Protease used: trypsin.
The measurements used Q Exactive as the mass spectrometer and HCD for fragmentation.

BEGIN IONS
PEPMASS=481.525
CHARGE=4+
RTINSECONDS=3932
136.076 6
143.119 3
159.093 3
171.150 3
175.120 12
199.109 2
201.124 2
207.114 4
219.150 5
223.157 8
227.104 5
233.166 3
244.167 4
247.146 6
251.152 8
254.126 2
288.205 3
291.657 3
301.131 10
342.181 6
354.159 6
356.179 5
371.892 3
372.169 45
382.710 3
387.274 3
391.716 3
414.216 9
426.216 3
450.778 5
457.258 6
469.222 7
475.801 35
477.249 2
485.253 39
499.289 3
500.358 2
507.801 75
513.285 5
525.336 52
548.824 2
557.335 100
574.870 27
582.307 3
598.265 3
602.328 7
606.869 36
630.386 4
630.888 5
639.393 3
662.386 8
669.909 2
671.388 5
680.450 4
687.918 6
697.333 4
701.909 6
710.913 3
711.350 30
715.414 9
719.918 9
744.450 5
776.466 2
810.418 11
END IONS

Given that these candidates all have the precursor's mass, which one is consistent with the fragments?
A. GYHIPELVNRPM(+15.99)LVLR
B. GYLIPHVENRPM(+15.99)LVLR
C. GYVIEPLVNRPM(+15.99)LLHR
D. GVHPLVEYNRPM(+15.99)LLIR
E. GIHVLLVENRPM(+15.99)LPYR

The answer is A, GYHIPELVNRPM(+15.99)LVLR.

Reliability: near certain, 98%
Labelled peaks: 557.335 is y9++ | 507.801 is y8++ | 525.336 is y9-CH4SO++ | 475.801 is y8-CH4SO++ | 175.120 is y1 | 810.418 is b7 | 414.216 is internal YHI | 136.076 is immonium Y | 450.778 is y7++ | 744.450 is y6 | 680.450 is y6-CH4SO | 697.333 is b6 | 288.205 is y2 | 499.289 is y8-NH3++ | 387.274 is y3 | 371.892 is y9+++ | 548.824 is y9-NH3++ | 477.249 is internal HIPE | 500.358 is y4